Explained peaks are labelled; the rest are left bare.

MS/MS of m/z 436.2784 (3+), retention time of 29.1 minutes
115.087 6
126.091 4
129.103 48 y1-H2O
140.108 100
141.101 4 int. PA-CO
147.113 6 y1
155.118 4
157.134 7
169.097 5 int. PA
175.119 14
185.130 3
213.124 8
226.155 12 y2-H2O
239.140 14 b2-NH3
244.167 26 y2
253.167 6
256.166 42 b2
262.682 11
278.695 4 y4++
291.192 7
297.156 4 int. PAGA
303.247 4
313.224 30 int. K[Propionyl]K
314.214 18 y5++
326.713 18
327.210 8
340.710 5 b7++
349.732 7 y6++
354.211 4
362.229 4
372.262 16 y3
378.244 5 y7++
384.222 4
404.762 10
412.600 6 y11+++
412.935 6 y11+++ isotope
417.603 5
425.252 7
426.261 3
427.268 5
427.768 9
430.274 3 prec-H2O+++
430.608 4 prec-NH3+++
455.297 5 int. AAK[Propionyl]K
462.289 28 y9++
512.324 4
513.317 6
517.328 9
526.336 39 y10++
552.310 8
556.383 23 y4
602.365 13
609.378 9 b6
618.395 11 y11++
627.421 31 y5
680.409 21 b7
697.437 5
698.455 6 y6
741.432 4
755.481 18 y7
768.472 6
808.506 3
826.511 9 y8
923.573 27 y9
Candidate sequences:
1. AK[Propionyl]KPAGAAK[Propionyl]KPK (85%)
2. none of these (15%)
Modifications: propionylation on K2 and propionylation on K9; Matched intensity: 61%; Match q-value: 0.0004; From protein: Histone H1.4 (H1-4, P10412); Species: Homo sapiens; Order taken from the database: none

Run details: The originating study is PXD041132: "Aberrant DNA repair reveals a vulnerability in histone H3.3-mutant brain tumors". The sample derives from Homo sapiens. Sample details: strain: U2OS; material: cells (histone gel bands from total extract). Digest: trypsin. Instrument: Q Exactive HF; fragmentation: HCD.